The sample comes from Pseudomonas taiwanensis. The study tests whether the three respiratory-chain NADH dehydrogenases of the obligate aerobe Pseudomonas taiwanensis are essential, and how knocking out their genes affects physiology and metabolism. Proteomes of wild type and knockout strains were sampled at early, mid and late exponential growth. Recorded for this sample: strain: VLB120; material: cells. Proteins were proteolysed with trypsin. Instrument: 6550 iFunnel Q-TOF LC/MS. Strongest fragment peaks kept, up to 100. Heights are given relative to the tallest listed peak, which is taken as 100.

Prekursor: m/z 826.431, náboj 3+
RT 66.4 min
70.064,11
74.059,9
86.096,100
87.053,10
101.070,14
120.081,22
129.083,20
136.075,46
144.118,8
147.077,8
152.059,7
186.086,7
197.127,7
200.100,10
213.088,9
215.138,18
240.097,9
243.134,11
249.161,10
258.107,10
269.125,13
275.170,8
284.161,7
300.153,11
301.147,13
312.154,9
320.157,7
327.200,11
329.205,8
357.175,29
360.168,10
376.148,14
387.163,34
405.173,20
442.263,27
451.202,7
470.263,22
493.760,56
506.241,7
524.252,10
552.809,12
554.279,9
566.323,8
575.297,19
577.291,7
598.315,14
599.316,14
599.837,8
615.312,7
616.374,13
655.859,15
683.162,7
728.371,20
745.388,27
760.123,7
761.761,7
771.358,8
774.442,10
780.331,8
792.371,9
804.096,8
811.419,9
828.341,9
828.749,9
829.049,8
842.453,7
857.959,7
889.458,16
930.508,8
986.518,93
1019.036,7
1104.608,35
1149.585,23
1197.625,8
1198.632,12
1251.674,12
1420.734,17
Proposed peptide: LENIQFLAQGTIYPDVIESAGAK
How sure: 99%
Modified residues: none
Chemical formula: C112H177N27O36
Intensity explained: 58%
From protein: GMP synthase [glutamine-hydrolyzing] (guaA, A0A7L9GGA8)
Residues: 326-348
Species: Pseudomonas taiwanensis
Precursor neutral mass: 2476.271 Da
Peak annotations:
70.064	Imm-P
74.059	Imm-T
86.096	Imm-L/I
101.070	Imm-Q
120.081	Imm-F
136.075	Imm-Y
186.086	internal-QG
213.088	internal-PD
215.138	a2
243.134	b2
275.170	y3
312.154	internal-PDV
357.175	b3
376.148	internal-YPD
442.263	a4
470.263	b4
493.760	y10²⁺
554.279	internal-PDVIE
575.297	y11²⁺
598.315	b5
728.371	b6-NH3
745.388	b6
774.442	y8
857.959	y17-H2O²⁺
889.458	y9
986.518	y10
1149.585	y11
1197.625	b11-H2O
1198.632	b11-NH3
1420.734	y14